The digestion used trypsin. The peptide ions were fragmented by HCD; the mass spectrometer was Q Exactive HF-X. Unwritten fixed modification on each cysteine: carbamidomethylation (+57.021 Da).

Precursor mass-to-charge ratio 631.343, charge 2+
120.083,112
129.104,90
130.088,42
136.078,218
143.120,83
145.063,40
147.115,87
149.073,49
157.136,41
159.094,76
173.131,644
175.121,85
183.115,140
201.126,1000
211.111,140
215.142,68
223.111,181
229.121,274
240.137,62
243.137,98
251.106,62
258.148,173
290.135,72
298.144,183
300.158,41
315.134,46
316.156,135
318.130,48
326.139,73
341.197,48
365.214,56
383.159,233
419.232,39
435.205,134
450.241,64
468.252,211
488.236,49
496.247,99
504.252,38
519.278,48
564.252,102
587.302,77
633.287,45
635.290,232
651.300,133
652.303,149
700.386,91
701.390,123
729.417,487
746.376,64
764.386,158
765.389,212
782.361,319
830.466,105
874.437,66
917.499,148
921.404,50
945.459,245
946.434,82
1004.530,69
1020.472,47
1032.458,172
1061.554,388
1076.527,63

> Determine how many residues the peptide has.
Its length is 12 residues.

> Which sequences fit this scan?
SLGSSTPINMVR
Match confidence: 0.99

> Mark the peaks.
y1 at 175.12 | y4 at 519.28 | y6 at 729.42 | y6++ at 365.21 | y7 at 830.47 | y8 at 917.50 | y9 at 1004.53 | y10 at 1061.55 | b2 at 201.13 | b3 at 258.15 | b2-H2O at 183.12 | b3-H2O at 240.14 | a2 at 173.13
Probably mixed in: DLSYFAECQK [z=2] - y1 at 147.12 | b2 at 229.12 | b3 at 316.16 | y3 at 435.21 | y4 at 564.25 | y5 at 635.29 | y6 at 782.36 | y8 at 1032.46